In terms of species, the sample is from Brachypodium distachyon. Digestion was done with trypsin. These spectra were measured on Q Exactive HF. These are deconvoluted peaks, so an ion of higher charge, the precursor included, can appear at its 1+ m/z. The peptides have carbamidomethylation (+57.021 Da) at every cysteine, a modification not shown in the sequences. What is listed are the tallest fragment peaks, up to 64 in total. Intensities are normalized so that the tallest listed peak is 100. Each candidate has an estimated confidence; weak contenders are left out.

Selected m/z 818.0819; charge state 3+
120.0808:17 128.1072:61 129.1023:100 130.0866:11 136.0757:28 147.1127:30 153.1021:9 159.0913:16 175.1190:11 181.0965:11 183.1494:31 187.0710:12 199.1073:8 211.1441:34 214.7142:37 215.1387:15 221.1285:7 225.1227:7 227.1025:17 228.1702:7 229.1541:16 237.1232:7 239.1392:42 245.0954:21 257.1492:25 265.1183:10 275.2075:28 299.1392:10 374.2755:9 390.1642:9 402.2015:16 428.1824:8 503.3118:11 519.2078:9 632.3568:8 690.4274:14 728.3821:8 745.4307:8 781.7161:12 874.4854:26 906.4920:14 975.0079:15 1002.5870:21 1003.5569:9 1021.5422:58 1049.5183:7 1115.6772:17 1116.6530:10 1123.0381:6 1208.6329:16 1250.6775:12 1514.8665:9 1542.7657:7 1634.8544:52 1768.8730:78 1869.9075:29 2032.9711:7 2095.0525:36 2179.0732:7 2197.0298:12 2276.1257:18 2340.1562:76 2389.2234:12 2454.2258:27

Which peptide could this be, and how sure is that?
LPM[Oxidation]FGCTDATQVLKELEEVKK
P(correct): 0.90

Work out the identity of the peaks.
immonium F: 120.0808
y1-18: 129.1023
y1-17: 130.0866
y1: 147.1127
a2: 183.1494
b2: 211.1441
y2: 275.2075
y3: 374.2755
y4: 503.3118
y5: 632.3568
y6: 745.4307
y7: 874.4854
y8: 1002.5870
y9: 1115.6772
y13: 1514.8665
y18: 2095.0525

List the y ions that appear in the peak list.
y1, y2, y3, y4, y5, y6, y7, y8, y9, y13 and y18.